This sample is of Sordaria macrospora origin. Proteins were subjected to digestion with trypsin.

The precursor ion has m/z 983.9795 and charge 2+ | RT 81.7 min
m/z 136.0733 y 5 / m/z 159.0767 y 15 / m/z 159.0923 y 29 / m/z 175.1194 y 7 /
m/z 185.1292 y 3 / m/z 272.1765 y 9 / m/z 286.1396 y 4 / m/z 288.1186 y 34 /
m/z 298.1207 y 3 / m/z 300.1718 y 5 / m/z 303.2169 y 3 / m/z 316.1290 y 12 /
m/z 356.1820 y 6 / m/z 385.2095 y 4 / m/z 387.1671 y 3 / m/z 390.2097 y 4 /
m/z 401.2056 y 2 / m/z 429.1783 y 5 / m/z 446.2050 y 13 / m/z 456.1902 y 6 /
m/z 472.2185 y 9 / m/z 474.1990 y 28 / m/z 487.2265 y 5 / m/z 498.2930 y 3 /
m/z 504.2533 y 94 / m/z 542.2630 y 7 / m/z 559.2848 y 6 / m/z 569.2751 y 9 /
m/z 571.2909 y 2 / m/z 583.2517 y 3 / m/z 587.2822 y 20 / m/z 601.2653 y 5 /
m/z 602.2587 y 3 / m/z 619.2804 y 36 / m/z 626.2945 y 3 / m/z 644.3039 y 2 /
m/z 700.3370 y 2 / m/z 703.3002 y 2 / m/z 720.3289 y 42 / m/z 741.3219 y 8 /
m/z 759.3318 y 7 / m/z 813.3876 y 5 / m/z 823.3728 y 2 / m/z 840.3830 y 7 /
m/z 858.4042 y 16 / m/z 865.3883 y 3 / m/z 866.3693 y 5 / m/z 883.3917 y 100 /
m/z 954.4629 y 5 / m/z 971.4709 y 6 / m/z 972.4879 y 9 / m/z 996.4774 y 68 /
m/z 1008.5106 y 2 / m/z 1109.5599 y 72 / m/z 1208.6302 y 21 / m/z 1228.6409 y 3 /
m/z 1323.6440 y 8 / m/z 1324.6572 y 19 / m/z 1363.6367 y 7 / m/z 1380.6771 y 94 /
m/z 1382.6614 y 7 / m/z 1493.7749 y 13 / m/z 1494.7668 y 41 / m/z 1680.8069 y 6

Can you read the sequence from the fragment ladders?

Neutral precursor mass: 1965.944 Da, from m/z 983.9795 at charge 2+.

Stepping through the y ions from the C-terminus, beginning from water plus a proton (19.018):
y1 175.1194: +156.1016 = R
y3 390.2097: +215.0903 = possibly N + T, or Q + S (order not shown)
y4 504.2533: +114.0436 = N
y5 619.2804: +115.0271 = maybe D
y6 720.3289: +101.0485 = T
y7 883.3917: +163.0628 = Y
y8 996.4774: +113.0857 = L/I
y9 1109.5599: +113.0825 = L/I
y10 1208.6302: +99.0703 = V
y11 1323.6440: +115.0138 = D
y12 1380.6771: +57.0331 = G
y13 1493.7749: +113.0978 = L/I
Final y -> MH+: 473.18 = a stretch that the mass alone does not identify

We read the b series from the N-terminus, starting from a proton (1.007):
b2 159.0767: +158.0694 = possibly A + S, or G + T (order not shown)
b3 288.1186: +129.0419 = E
b4 474.1990: +186.0804 = W
b5 587.2822: +113.0832 = L/I
b6 644.3039: +57.0217 = G
b7 759.3318: +115.0279 = D
b8 858.4042: +99.0724 = V

Sequence with mass gaps: <158.0694>EWLGDVLLYT<115.0271>N<215.0903>R. Any L could be I.

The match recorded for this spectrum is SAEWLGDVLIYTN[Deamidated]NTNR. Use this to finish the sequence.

- SA: calculated 158.069, observed 158.0694
- N[Deamidated]: calculated 115.027, observed 115.0271
- TN: calculated 215.091, observed 215.0903
Its calculated mass is 1965.943 Da, and the precursor gives 1965.944.

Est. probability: 98%
Assigned peaks: 136.0733 Y immonium, 159.0767 b2+, 159.0923 W immonium, 175.1194 y1+, 272.1765 WL-CO internal, 286.1396 LGD internal, 288.1186 b3+, 298.1207 EW-H2O internal, 300.1718 WL internal, 316.1290 EW internal, 385.2095 LGDV internal, 387.1671 AEW internal, 390.2097 y3+, 446.2050 a4+, 456.1902 b4-H2O+, 472.2185 WLGD internal, 474.1990 b4+, 487.2265 y4-NH3+, 504.2533 y4+, 559.2848 a5+, 569.2751 b5-H2O+, 587.2822 b5+, 601.2653 y5-H2O+, 602.2587 y5-NH3+, 619.2804 y5+, 626.2945 b6-H2O+, 644.3039 b6+, 703.3002 y6-NH3+, 720.3289 y6+, 741.3219 b7-H2O+, 759.3318 b7+, 840.3830 b8-H2O+, 858.4042 b8+, 865.3883 y7-H2O+, 866.3693 y7-NH3+, 883.3917 y7+, 996.4774 y8+, 1109.5599 y9+, 1208.6302 y10+, 1323.6440 y11+, 1380.6771 y12+, 1493.7749 y13+